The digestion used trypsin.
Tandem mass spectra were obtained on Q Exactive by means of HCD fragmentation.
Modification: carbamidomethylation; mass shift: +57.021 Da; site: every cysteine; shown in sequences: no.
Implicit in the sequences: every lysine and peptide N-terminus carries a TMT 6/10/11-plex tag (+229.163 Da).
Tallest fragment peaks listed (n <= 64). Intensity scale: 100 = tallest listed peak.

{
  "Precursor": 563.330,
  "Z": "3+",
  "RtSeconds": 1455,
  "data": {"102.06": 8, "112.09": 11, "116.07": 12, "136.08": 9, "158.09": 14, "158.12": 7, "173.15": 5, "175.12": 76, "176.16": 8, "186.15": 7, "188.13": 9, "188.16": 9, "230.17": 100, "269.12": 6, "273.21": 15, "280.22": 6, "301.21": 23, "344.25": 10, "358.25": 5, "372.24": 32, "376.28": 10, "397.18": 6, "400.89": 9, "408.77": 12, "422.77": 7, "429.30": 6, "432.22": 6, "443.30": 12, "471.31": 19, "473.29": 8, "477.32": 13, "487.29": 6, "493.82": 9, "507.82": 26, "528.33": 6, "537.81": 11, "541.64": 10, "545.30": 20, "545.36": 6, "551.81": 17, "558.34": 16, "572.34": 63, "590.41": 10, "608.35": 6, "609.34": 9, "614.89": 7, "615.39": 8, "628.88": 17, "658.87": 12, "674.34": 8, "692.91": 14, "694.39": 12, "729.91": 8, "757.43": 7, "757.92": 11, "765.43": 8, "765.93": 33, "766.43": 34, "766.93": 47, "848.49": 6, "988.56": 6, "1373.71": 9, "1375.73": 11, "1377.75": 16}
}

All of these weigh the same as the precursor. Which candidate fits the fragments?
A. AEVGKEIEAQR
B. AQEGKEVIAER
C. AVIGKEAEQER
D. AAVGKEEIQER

Candidate D, AAVGKEEIQER. Count of matched b and y ions: 4 for A, 5 for B, 7 for C and 17 for D.

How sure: very high, 99%
Peak identities:
102.06,imm. E
112.09,imm. R-NH3
158.09,y1-NH3
175.12,y1
230.17,intact tag
273.21,a1
301.21,b1
344.25,a2
372.24,b2
432.22,y3
443.30,b5++
471.31,b3
507.82,b6++
528.33,b4
545.30,y4
572.34,b7++
609.34,y8++
628.88,b8++
658.87,y9++
674.34,y5
692.91,b9++
694.39,y10++
757.43,b10++